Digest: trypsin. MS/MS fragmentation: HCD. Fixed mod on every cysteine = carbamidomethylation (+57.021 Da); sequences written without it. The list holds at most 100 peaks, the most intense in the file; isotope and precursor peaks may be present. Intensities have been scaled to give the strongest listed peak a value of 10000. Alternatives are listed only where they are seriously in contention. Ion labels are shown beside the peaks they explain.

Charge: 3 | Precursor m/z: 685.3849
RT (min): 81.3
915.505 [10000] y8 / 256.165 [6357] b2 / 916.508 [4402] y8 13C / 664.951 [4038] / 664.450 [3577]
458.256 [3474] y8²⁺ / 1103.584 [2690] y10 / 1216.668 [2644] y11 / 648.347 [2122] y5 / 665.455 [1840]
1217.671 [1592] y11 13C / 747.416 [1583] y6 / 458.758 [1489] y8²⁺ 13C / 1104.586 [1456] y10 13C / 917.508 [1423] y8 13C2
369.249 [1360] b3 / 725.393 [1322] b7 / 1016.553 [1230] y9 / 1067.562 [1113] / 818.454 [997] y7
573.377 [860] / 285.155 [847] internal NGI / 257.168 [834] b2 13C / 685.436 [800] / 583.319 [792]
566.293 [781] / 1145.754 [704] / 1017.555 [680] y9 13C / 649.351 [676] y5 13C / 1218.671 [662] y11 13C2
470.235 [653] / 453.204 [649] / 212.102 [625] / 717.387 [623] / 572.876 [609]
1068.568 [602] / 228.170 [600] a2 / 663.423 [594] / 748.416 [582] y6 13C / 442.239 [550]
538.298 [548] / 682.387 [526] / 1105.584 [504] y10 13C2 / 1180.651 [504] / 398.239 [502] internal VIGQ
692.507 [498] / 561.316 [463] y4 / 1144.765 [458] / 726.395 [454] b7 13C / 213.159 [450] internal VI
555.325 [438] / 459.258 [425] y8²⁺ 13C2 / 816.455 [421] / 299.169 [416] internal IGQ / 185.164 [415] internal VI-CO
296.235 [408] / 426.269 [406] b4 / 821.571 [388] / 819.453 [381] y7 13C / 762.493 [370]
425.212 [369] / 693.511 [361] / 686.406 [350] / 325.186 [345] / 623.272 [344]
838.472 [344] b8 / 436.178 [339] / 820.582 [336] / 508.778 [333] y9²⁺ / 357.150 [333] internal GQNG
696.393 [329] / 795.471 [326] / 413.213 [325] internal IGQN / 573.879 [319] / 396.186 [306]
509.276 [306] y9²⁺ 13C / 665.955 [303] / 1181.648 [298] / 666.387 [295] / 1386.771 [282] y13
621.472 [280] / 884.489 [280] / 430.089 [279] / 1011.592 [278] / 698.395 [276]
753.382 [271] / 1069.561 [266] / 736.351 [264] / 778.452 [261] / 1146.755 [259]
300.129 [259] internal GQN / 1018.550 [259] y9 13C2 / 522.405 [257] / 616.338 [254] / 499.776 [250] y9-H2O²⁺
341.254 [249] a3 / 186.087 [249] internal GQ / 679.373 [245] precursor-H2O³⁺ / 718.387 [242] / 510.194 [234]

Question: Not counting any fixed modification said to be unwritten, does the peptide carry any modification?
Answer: Yes, the peptide is modified: carbamylation on the N-terminus.

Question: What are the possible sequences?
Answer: (carb)-LVIGQNGILSTPAVSCIIR [99%]

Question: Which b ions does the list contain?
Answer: b2, b3, b4, b7 and b8.

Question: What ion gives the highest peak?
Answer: The ion at m/z 915.505 is y8, corresponding to the last 8 residues (PAVSCIIR), charge 1+.

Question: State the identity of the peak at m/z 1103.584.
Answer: The identity of the m/z 1103.584 peak is y10: the last 10 residues (STPAVSCIIR), charge 1+.

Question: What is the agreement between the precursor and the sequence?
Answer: The theoretical m/z is 685.3857, which gives an error of -1.2 ppm.